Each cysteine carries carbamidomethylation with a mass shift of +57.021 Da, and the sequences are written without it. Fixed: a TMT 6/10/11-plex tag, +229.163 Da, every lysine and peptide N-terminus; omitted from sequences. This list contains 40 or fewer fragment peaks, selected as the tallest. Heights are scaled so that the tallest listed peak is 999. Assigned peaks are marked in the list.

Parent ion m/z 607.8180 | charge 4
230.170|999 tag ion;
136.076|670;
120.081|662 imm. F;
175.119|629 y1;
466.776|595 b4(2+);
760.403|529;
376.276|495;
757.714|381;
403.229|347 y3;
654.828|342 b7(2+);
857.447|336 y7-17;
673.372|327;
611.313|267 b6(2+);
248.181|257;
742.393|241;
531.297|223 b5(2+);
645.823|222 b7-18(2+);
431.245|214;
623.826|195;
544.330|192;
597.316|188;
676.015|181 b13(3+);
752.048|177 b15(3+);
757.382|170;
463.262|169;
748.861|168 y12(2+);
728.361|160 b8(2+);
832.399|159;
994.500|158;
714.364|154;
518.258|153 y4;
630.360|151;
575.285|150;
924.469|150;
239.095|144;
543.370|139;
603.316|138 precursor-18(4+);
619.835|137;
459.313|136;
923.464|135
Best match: KTEDECSFVSLRDVER
Probability: 99%
Theoretical neutral mass: 2427.2470 Da
Explained intensity: 50%
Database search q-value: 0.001
Protein match: E3 ubiquitin-protein ligase RNF213 (RNF213, Q63HN8)
Location: 2628-2643
Species: Homo sapiens
Precursor neutral mass: 2427.243 Da
Order not fixed by the main ion series: K1-D4, V9-R12, V14-E15

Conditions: The material is from Homo sapiens. Recorded for this sample: material: lung tissue; clinical group: never-smoker lung adenocarcinoma without EGFR or ALK alteration; extract: tryptic peptides, high-pH reversed-phase fraction, global proteome; fraction: 7. Proteins were cut into peptides with trypsin. MS/MS on Q Exactive, fragmentation by HCD.